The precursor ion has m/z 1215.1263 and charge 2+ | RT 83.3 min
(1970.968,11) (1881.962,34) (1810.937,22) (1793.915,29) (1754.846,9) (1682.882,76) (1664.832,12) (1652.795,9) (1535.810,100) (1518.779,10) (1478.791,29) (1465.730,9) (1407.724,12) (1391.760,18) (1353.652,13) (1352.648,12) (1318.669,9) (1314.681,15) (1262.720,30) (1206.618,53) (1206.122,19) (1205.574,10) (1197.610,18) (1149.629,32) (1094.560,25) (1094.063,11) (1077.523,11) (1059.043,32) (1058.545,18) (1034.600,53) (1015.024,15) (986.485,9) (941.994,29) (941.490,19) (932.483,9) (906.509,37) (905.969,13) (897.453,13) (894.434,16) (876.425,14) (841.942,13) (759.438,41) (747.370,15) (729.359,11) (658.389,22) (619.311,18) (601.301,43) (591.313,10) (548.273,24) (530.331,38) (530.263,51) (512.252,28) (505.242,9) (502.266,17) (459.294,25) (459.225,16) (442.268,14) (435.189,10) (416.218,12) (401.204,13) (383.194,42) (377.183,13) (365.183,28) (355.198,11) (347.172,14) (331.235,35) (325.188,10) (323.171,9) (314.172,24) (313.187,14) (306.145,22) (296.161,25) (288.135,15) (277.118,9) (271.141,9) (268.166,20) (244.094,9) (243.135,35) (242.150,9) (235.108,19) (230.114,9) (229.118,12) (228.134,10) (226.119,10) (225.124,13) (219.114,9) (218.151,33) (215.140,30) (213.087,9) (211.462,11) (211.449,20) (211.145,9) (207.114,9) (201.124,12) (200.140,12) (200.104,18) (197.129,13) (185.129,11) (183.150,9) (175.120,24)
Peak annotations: 185.129 = internal-LA; 200.104 = internal-AQ; 200.140 = y2-18; 201.124 = y2-17; 207.114 = internal-SF-28; 215.140 = a2; 218.151 = y2; 219.114 = internal-FA; 225.124 = b2-18; 229.118 = internal-LD; 230.114 = internal-TQ; 235.108 = internal-SF; 242.150 = internal-QL; 243.135 = b2; 288.135 = internal-ASF-18; 296.161 = b3-18; 306.145 = internal-ASF; 313.187 = internal-AQL; 314.172 = b3; 331.235 = y3; 347.172 = internal-FAQ; 377.183 = internal-FTQ; 383.194 = b4-18; 401.204 = b4; 442.268 = y4-17; 459.294 = y4; 530.263 = b5-18; 530.331 = y5; 548.273 = b5; 591.313 = a6; 601.301 = b6-18; 619.311 = b6; 658.389 = y6; 729.359 = b7-18; 747.370 = b7; 759.438 = y7; 841.942 = y15^2; 876.425 = b8-18; 894.434 = b8; 897.453 = y16-17^2; 905.969 = y16^2; 906.509 = y8; 932.483 = y17-18^2; 941.490 = y17^2; 941.994 = y17^2 isotope; 1015.024 = y18^2; 1034.600 = y9; 1058.545 = y19^2; 1059.043 = y19^2 isotope; 1094.063 = y20^2; 1094.560 = y20^2 isotope; 1149.629 = y10; 1206.122 = precursor-18^2; 1206.618 = precursor-17^2; 1262.720 = y11; 1391.760 = y12; 1478.791 = y13; 1518.779 = y14-17; 1535.810 = y14; 1652.795 = b15-18; 1682.882 = y15; 1754.846 = b16-17; 1793.915 = y16-17; 1810.937 = y16; 1881.962 = y17; 1970.968 = b18
Proposed sequence: ELASFAQFGSELDKFTQAQLAK (very strong)
Molecular formula: C110H169N27O35; Mass error: +4.4 ppm; Intensity explained: 78%; Bonds covered: 19 of 21

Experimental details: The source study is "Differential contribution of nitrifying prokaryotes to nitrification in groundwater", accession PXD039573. Groundwater filtered on 0.2 µm filters; phenol-chloroform protein extraction, SDS-PAGE, in-gel trypsin digestion; nanoLC-MS/MS on Q Exactive HF with TriVersa NanoMate chip coupling; search against metagenome-assembled genome proteins. Experimental condition: material: groundwater filter biomass (0.2 µm); setting: karstic carbonate rock aquifer groundwater; extract: phenol-chloroform protein extract, in-gel tryptic digest. Enzyme used for proteolysis: trypsin. These are HCD spectra acquired on Q Exactive HF.